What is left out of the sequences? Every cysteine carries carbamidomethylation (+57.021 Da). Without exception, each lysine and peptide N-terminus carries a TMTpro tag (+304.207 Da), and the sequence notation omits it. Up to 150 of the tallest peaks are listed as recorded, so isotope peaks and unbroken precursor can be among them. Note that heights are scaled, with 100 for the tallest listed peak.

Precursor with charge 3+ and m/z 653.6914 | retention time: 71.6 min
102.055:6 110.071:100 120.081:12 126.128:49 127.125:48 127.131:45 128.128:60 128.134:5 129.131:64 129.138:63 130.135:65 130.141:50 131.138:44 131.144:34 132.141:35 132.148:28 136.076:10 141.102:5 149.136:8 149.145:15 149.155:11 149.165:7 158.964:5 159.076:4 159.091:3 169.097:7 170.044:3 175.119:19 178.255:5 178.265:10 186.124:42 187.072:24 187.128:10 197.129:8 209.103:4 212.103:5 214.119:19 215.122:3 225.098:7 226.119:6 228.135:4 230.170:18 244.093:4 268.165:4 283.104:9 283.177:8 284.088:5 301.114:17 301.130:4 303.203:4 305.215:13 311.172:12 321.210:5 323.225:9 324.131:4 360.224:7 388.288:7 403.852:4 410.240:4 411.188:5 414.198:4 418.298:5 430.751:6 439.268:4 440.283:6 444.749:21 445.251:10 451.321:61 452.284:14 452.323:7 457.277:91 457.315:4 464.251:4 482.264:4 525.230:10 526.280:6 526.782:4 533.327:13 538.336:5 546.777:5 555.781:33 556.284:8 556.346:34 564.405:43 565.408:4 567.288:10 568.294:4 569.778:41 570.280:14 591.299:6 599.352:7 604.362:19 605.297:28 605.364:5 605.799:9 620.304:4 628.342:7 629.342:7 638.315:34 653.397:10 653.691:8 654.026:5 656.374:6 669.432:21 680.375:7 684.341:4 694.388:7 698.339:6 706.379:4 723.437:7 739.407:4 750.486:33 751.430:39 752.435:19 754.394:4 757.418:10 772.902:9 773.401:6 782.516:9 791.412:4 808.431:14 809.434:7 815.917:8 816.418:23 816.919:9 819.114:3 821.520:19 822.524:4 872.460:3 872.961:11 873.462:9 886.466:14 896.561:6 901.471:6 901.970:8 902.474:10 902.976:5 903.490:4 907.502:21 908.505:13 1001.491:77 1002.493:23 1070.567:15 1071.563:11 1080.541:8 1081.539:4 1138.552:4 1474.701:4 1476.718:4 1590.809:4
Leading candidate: FFGTEDHAWIK 99%
Molecular formula: C81[13C]14H137N17[15N]4O23; Monoisotopic mass: 1958.0547 Da; Mass error: -1.2 ppm; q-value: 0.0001; From protein: Cytokine-like nuclear factor N-PAC (Glyr1, Q922P9); Protein's organism: Mus musculus; Neutral mass: 1958.052 Da
Peak assignments:
- Imm-E, 102.055
- Imm-H, 110.071
- Imm-F, 120.081
- reporter ion, 126.128
- reporter ion, 127.125
- reporter ion, 127.131
- reporter ion, 128.128
- reporter ion, 128.134
- reporter ion, 129.131
- reporter ion, 129.138
- reporter ion, 130.135
- reporter ion, 130.141
- reporter ion, 131.138
- reporter ion, 131.144
- reporter ion, 132.141
- reporter ion, 132.148
- Imm-W, 159.091
- intact tag, 305.215
- internal DHA, 324.131
- y1, 451.321
- b1, 452.284
- y1 isotope, 452.323
- y2, 564.405
- y2 isotope, 565.408
- b7²⁺, 569.778
- b7²⁺ isotope, 570.280
- b2, 599.352
- b8²⁺, 605.297
- b8²⁺ isotope, 605.799
- precursor³⁺, 653.691
- precursor³⁺ isotope, 654.026
- b3, 656.374
- b9²⁺, 698.339
- b4-H2O, 739.407
- y3, 750.486
- y10²⁺, 754.394
- b4, 757.418
- y4, 821.520
- y4 isotope, 822.524
- b5, 886.466
- b6, 1001.491
- b6 isotope, 1002.493
- b7, 1138.552

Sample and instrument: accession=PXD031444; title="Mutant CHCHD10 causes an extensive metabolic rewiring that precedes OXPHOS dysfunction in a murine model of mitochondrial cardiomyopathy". Sample origin: Mus musculus. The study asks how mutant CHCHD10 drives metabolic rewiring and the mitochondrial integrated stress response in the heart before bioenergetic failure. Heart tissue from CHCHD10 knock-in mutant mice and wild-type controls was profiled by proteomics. Experimental condition: material: heart. Proteins were digested with trypsin. MS instrument: Orbitrap Fusion Lumos | fragmentation: HCD.